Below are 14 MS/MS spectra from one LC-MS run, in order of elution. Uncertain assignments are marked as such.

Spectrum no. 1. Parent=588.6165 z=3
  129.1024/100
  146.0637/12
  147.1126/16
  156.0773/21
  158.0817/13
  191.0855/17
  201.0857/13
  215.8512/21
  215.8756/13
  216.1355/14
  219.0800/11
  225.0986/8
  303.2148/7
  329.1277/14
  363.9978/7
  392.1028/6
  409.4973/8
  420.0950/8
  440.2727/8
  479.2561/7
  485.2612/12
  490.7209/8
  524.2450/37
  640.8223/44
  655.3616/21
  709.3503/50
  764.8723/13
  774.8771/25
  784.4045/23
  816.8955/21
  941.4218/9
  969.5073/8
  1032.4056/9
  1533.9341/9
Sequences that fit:
1. MSQHSSHGKEQSHRK | high, 99%
Fragment assignments:
147.1126,y1
303.2148,y2
440.2727,y3
655.3616,y5
784.4045,y6
969.5073,y8
485.2612,y8 2+
640.8223,y11 2+
709.3503,y12 2+
816.8955,y14 2+
219.0800,b2
490.7209,b9 2+
129.1024,y1-H2O
764.8723,y13-NH3 2+
329.1277,b3-H2O
191.0855,a2
225.0986,internal HS

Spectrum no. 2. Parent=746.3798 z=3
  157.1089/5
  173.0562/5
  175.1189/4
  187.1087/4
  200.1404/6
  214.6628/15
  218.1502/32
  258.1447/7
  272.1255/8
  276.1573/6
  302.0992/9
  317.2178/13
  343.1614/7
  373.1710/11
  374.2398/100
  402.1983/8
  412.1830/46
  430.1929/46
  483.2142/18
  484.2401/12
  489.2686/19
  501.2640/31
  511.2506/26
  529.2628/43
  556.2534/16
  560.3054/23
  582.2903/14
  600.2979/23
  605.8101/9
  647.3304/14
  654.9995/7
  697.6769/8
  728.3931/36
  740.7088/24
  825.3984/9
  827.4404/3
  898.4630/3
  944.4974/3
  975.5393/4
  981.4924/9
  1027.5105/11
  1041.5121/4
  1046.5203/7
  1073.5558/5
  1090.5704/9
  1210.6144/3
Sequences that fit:
1. RPASVSSAAAEHEAREPSKEK | fairly high, 90%
Fragment assignments:
276.1573,y2
944.4974,y8
1073.5558,y9
1210.6144,y10
605.8101,y10 2+
827.4404,b9
898.4630,b10
1027.5105,b11
825.3984,b16 2+
981.4924,b19 2+
258.1447,y2-H2O
740.7088,prec-NH3 3+

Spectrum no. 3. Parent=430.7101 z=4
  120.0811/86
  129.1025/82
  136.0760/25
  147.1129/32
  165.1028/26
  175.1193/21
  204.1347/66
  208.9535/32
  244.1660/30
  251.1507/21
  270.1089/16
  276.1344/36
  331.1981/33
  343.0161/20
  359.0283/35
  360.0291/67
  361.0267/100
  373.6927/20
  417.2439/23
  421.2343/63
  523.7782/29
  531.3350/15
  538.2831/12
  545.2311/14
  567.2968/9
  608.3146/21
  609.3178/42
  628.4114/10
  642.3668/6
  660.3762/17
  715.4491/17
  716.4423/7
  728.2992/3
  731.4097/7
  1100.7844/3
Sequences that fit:
1. FQPDGESDESGAKKPK | fairly high, 90%
Fragment assignments:
147.1129,y1
244.1660,y2
628.4114,y6
715.4491,y7
523.7782,y10 2+
276.1344,b2
545.2311,b5
129.1025,y1-H2O
270.1089,internal PDG
120.0811,immonium F

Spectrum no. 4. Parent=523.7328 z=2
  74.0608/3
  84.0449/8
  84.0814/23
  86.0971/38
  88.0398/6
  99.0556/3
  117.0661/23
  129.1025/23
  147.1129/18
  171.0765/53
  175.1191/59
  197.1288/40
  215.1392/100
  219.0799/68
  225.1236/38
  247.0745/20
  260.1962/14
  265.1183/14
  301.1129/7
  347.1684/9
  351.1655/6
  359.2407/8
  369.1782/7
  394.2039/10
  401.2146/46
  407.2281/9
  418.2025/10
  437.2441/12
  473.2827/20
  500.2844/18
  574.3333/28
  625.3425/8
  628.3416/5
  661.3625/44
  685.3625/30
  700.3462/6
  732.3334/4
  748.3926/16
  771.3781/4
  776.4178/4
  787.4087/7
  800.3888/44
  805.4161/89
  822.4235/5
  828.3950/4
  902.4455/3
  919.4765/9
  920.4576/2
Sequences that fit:
1. DMDGQVPER | high, 99%
Fragment assignments:
175.1191,y1
401.2146,y3
500.2844,y4
628.3416,y5
685.3625,y6
800.3888,y7
247.0745,b2
88.0398,a1
219.0799,a2
301.1129,internal DGQ
84.0449,immonium E-H2O

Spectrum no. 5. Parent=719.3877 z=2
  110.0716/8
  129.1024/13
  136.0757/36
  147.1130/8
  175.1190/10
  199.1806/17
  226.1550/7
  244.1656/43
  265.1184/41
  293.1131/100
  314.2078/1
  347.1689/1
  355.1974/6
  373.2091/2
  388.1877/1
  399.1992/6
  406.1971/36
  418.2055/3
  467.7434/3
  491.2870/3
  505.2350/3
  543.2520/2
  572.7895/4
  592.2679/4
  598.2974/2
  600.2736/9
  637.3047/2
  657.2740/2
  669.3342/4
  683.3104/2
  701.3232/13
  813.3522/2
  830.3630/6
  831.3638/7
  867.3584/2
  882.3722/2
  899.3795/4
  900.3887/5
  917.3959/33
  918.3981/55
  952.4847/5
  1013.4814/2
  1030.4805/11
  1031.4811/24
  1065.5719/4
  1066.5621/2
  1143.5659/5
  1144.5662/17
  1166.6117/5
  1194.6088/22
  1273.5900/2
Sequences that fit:
1. RTPNEAPSVLEPK | high, 99%
Fragment assignments:
147.1130,y1
244.1656,y2
373.2091,y3
598.2974,b5
669.3342,b6
952.4847,b9
1065.5719,b10
1194.6088,b11
129.1024,y1-H2O
226.1550,y2-H2O
355.1974,y3-H2O
418.2055,b8-H2O 2+
467.7434,b9-H2O 2+
1166.6117,a11
Further peaks fit a co-eluting peptide: YELISETGGSHDK/2 at m/z 718.34, with b2 293.1131, y3 399.1992, b3 406.1971, y5 543.2520, y6 600.2736, y7 701.3232, y8 830.3630, y9 917.3959, y10 1030.4805, y11 1143.5659

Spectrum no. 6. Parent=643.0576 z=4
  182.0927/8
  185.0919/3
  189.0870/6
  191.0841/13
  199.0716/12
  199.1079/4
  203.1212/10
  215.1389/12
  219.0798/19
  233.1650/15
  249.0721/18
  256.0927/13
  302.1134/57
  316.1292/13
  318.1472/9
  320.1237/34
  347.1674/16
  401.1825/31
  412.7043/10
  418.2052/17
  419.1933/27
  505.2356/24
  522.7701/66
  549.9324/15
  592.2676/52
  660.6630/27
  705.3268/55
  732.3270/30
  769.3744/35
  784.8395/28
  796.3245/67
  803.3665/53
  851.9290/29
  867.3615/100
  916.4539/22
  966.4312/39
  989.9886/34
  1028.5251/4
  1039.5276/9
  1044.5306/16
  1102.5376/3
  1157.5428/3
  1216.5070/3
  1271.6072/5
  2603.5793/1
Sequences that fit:
1. GSESMVFETTTKNETVAHEDKTK | fairly high, 90%
Fragment assignments:
1028.5251,y9
1271.6072,y11
851.9290,y15 2+
916.4539,y16 2+
989.9886,y17 2+
1039.5276,y18 2+
867.3615,b8
256.0927,b3-H2O
966.4312,b18-H2O 2+
318.1472,internal SMV

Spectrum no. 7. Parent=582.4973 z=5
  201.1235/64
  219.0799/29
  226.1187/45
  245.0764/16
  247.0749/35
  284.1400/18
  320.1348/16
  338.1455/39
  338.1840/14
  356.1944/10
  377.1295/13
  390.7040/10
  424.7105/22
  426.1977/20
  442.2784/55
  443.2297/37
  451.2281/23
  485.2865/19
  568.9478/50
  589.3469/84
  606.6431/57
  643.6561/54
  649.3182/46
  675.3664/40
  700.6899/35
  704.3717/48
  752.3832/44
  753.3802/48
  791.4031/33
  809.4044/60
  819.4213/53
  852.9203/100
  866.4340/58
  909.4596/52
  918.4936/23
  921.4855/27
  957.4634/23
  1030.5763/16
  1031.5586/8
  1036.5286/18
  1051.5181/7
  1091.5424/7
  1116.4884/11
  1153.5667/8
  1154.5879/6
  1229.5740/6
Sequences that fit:
1. SLEAHLSAGPQLSNGHRPNTHDFPLGR | fairly high, 90%
Fragment assignments:
442.2784,y4
589.3469,y5
704.3717,y6
1153.5667,y10
752.3832,y13 2+
852.9203,y15 2+
568.9478,y15 3+
909.4596,y16 2+
606.6431,y16 3+
649.3182,y17 3+
700.6899,y19 3+
753.3802,y21 3+
201.1235,b2
809.4044,b8
866.4340,b9
1091.5424,b11
791.4031,b8-H2O
424.7105,b9-H2O 2+
226.1187,internal PQ
320.1348,internal EAH-H2O
338.1455,internal EAH
338.1840,internal HLS
451.2281,internal LEAH

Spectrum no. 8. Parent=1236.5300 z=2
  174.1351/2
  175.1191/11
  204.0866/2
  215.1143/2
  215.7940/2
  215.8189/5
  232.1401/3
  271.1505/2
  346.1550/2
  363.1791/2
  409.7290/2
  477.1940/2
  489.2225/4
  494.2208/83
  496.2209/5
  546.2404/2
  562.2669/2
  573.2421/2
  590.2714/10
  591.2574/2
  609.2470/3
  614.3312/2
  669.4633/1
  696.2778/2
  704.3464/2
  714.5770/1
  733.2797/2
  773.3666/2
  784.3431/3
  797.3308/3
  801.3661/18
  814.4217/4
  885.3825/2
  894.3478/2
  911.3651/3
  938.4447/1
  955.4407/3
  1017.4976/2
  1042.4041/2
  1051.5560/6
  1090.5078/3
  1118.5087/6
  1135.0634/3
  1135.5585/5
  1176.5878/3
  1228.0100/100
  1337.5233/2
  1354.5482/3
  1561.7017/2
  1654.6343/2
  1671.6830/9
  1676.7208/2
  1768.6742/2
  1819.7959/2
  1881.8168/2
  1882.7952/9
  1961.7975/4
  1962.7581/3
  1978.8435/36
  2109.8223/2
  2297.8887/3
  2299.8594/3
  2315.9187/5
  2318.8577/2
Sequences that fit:
1. RNSMTPNPGYQPSMNTSDMMGR | high, 99%
Fragment assignments:
175.1191,y1
232.1401,y2
363.1791,y3
494.2208,y4
609.2470,y5
696.2778,y6
797.3308,y7
911.3651,y8
1042.4041,y9
1354.5482,y12
1671.6830,y15
1882.7952,y17
2315.9187,y21
271.1505,b2
489.2225,b4
590.2714,b5
801.3661,b7
955.4407,b9
1118.5087,b10
1561.7017,b14
1978.8435,b18
215.1143,y2-NH3
346.1550,y3-NH3
477.1940,y4-NH3
894.3478,y8-NH3
1337.5233,y12-NH3
1654.6343,y15-NH3
1768.6742,y16-NH3
573.2421,b5-NH3
784.3431,b7-NH3
1961.7975,b18-NH3
773.3666,a7
1090.5078,a10
1228.0100,prec-NH3 2+

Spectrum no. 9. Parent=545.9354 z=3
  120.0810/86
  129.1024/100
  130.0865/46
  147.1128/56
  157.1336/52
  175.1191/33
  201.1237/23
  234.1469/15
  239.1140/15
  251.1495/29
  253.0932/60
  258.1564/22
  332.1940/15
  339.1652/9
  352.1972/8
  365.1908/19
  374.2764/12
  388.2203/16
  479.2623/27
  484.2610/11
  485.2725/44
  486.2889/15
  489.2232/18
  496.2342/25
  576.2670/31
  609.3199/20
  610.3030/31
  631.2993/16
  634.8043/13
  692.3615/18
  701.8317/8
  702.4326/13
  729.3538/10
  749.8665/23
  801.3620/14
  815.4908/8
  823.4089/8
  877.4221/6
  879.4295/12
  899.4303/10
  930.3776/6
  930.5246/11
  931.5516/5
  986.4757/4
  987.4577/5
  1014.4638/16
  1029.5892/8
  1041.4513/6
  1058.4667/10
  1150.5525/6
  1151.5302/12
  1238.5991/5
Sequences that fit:
1. HDFSFDRVFPPGSK | fairly high, 90%
Fragment assignments:
147.1128,y1
234.1469,y2
388.2203,y4
485.2725,y5
692.3615,y12 2+
749.8665,y13 2+
253.0932,b2
1151.5302,b9
576.2670,b9 2+
701.8317,b12 2+
129.1024,y1-H2O
130.0865,y1-NH3
610.3030,y11-NH3 2+
339.1652,internal PPGS
120.0810,immonium F
Further peaks fit a co-eluting peptide: LHNMIVDLDNVVKK/3 at m/z 546.64, with b2 251.1495, b3 365.1908, y3 374.2764, b4 496.2342, b5 609.3199, b7 823.4089, y8 930.5246, y9 1029.5892

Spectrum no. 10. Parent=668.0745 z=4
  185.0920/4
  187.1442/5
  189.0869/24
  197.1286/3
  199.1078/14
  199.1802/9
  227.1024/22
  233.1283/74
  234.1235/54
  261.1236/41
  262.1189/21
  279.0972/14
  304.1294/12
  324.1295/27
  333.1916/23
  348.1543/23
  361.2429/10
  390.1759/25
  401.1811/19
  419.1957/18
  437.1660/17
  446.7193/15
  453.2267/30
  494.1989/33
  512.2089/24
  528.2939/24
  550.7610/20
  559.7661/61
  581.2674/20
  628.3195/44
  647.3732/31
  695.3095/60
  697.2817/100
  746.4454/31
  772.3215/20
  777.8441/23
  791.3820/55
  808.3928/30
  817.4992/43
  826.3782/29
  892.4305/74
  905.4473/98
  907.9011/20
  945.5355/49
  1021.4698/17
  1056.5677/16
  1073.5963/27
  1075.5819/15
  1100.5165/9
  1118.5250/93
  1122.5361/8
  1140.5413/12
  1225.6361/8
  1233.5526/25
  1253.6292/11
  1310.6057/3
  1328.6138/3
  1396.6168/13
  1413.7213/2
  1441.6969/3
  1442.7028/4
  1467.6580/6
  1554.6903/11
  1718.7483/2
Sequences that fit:
1. DAHSTPYYYARPQTLPLNYQDR | fairly high, 90%
Fragment assignments:
581.2674,y4
695.3095,y5
348.1543,y5 2+
808.3928,y6
905.4473,y7
453.2267,y7 2+
324.1295,b3
512.2089,b5
772.3215,b7
826.3782,b14 2+
401.1811,y3-NH3
494.1989,b5-H2O
Further peaks fit a co-eluting peptide: NFQQAVQSALTK/2 at m/z 667.86, with b2 262.1189, y3 361.2429, b3 390.1759, y6 647.3732, y9 945.5355, y10 1073.5963

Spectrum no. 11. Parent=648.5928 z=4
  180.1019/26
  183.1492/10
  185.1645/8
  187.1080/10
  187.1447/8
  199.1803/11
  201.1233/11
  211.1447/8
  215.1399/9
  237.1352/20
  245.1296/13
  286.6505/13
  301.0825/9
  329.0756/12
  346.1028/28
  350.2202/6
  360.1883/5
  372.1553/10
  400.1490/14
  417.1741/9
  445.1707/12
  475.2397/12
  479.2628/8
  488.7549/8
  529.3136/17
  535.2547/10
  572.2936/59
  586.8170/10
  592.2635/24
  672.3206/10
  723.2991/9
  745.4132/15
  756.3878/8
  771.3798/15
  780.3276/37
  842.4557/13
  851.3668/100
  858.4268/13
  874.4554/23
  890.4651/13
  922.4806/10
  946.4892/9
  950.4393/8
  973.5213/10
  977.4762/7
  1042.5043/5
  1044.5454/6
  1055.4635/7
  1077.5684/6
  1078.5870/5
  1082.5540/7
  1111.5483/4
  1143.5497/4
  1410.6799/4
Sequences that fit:
1. HVMTLHVSALTQTQAVEGEIDLAK | fairly high, 90%
Fragment assignments:
745.4132,y7
874.4554,y8
973.5213,y9
586.8170,y11 2+
237.1352,b2
360.1883,b6 2+
488.7549,b9 2+
201.1233,y2-NH3

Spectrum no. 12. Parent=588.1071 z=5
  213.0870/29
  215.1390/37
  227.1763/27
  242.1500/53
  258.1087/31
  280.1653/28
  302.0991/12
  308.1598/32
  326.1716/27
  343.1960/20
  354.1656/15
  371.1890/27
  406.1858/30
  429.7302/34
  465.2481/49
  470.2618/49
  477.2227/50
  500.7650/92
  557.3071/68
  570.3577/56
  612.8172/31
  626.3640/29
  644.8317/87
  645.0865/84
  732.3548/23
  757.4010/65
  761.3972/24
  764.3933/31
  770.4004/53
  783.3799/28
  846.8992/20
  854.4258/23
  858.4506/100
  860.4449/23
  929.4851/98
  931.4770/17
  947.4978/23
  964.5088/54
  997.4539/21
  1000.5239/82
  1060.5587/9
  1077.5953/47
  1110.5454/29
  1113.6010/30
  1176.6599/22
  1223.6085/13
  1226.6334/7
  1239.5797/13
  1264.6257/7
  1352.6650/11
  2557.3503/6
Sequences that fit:
1. ETLQELYKEFKGDEILAATMRPPEK | fairly high, 90%
Fragment assignments:
470.2618,y4
626.3640,y5
757.4010,y6
858.4506,y7
429.7302,y7 2+
929.4851,y8
465.2481,y8 2+
1000.5239,y9
500.7650,y9 2+
1113.6010,y10
557.3071,y10 2+
764.3933,y14 2+
213.0870,b2-H2O
326.1716,b3-H2O
846.8992,b14-H2O 2+
215.1390,internal TL
227.1763,internal IL
242.1500,internal LQ
258.1087,internal QE
302.0991,internal GDE
343.1960,internal TLQ
371.1890,internal LQE

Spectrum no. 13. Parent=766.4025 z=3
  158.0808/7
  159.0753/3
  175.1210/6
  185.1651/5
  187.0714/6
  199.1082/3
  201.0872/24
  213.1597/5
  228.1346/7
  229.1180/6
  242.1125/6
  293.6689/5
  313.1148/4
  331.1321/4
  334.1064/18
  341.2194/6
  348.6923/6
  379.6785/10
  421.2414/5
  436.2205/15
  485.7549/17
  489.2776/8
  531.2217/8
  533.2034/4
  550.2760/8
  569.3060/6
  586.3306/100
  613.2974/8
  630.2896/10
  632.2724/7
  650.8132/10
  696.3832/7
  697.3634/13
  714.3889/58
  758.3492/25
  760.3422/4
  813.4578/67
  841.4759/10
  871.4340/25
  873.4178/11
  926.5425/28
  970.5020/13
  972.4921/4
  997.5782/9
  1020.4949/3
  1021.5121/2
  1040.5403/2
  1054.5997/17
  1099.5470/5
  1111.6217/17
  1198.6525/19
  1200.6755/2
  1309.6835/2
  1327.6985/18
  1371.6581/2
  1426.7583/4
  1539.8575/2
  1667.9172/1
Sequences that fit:
1. MQQVEAALQPETLRRWGQR | low, 60%
Fragment assignments:
175.1210,y1
1426.7583,y11
1539.8575,y12
841.4759,y14 2+
758.3492,b7
871.4340,b8
1054.5997,y8-H2O

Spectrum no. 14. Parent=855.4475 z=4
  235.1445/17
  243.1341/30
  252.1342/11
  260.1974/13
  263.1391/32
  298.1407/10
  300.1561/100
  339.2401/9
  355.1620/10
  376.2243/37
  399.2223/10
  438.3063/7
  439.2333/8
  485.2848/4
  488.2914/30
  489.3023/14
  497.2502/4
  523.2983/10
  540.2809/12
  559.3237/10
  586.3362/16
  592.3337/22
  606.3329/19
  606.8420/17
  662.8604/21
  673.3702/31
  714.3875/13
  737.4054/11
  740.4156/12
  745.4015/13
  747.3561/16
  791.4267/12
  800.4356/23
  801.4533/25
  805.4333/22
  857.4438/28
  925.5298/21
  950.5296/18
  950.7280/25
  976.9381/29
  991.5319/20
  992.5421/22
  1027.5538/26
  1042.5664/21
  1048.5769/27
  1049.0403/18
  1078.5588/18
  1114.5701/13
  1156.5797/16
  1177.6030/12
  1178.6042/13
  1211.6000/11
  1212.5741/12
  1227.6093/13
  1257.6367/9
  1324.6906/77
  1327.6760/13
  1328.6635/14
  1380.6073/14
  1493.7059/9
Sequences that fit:
1. VYLLPDGREEGVGGSGGGPALLPAEGAVFLTTYR | fairly high, 90%
Fragment assignments:
439.2333,y3
540.2809,y4
800.4356,y6
1027.5538,y9
1156.5797,y10
1324.6906,y12
662.8604,y12 2+
263.1391,b2
376.2243,b3
489.3023,b4
1328.6635,b12
1211.6000,b11-H2O
1212.5741,b11-NH3
235.1445,a2
298.1407,internal PAE
355.1620,internal PAEG

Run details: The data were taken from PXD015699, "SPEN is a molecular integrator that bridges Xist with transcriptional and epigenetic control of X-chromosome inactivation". The sample was prepared from Mus musculus. Experimental condition: material: nuclear extract; extract: GFP-trap immunoprecipitate. Enzyme: trypsin. The instrument in this experiment was Q Exactive HF-X; ions were fragmented by HCD.